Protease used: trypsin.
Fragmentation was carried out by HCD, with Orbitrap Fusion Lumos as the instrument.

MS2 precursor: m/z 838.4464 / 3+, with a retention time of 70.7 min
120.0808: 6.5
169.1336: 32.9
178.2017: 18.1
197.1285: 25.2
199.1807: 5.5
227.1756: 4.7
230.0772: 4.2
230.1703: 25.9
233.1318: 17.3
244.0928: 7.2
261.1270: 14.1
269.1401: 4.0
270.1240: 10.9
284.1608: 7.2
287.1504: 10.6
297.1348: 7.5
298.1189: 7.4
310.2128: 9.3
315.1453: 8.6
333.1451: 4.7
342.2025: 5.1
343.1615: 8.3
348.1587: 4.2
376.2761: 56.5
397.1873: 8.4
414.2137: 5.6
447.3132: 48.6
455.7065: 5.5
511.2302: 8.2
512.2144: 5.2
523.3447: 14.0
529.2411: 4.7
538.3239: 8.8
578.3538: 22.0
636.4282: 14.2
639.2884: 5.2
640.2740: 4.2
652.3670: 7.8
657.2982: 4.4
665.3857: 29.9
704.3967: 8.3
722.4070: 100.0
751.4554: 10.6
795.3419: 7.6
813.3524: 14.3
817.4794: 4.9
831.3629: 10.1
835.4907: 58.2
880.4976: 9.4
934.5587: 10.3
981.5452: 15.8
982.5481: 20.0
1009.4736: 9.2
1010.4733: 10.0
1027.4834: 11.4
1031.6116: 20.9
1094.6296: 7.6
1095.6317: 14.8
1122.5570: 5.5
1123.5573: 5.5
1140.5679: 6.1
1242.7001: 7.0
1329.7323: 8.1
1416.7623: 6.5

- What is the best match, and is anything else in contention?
  QWVDQSSPVLLDNPVLGSMAK[TMT6plex]
Reliability: 99%
Alternatives: -

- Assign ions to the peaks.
  169.1336 is int(PV-CO), 197.1285 is int(PV), 199.1807 is int(LL-CO), 227.1756 is int(LL), 230.0772 is int(DN), 230.1703 is cleaved tag, 244.0928 is int(DQ), 284.1608 is int(SPV), 287.1504 is a2, 297.1348 is b2-H2O, 298.1189 is b2-NH3, 310.2128 is int(PVL), 315.1453 is b2, 342.2025 is int(LLD), 343.1615 is int(VDQ), 376.2761 is y1, 397.1873 is b3-NH3, 414.2137 is b3, 447.3132 is y2, 511.2302 is b4-H2O, 512.2144 is b4-NH3, 529.2411 is b4, 538.3239 is int(PVLLD), 578.3538 is y3, 639.2884 is b5-H2O, 640.2740 is b5-NH3, 652.3670 is int(PVLLDN), 657.2982 is b5, 665.3857 is y4, 704.3967 is y5-H2O, 722.4070 is y5, 813.3524 is b7-H2O, 817.4794 is y6-H2O, 831.3629 is b7, 835.4907 is y6, 934.5587 is y7, 1009.4736 is b9-H2O, 1010.4733 is b9-H2O isotope, 1027.4834 is b9, 1031.6116 is y8, 1122.5570 is b10-H2O, 1123.5573 is b10-H2O isotope, 1140.5679 is b10

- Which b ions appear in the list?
  b2, b3, b4, b5, b7, b9 and b10.

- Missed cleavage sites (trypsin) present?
  None.